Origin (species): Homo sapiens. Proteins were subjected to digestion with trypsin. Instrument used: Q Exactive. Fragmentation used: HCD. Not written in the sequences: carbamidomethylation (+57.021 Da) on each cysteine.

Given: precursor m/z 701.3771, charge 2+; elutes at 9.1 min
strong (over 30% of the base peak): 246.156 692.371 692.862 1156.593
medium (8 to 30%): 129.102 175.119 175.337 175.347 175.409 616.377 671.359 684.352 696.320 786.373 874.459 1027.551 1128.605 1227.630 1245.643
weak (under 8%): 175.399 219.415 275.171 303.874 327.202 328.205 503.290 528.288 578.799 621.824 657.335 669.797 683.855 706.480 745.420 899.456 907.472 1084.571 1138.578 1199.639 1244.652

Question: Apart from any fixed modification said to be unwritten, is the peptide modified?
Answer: The answer is no.

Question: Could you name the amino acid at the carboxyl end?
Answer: Arginine (R)

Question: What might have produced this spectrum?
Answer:
- AASAAREELKEAR (prob. 99%)

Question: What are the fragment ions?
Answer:
175.119 → y1
246.156 → y2
503.290 → y4
528.288 → b6
578.799 → b11²⁺
616.377 → y5
621.824 → y11-NH3²⁺
657.335 → b7
692.371 → parent-H2O²⁺
692.862 → parent-NH3²⁺
745.420 → y6
786.373 → b8
874.459 → y7
899.456 → b9
1027.551 → b10
1084.571 → y9-NH3
1128.605 → a11
1138.578 → b11-H2O
1156.593 → b11
1199.639 → a12
1227.630 → b12

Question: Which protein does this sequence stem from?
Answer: Lamin-B2 (LMNB2, Q03252), residues 299 to 311.

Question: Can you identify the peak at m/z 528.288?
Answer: The signal at m/z 528.288 is annotated b6: the first 6 residues (AASAAR), charge 1+.

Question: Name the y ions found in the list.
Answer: y1, y2, y4, y5, y6 and y7.

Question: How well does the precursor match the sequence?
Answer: Calculated m/z: 701.3759; error: +1.8 ppm.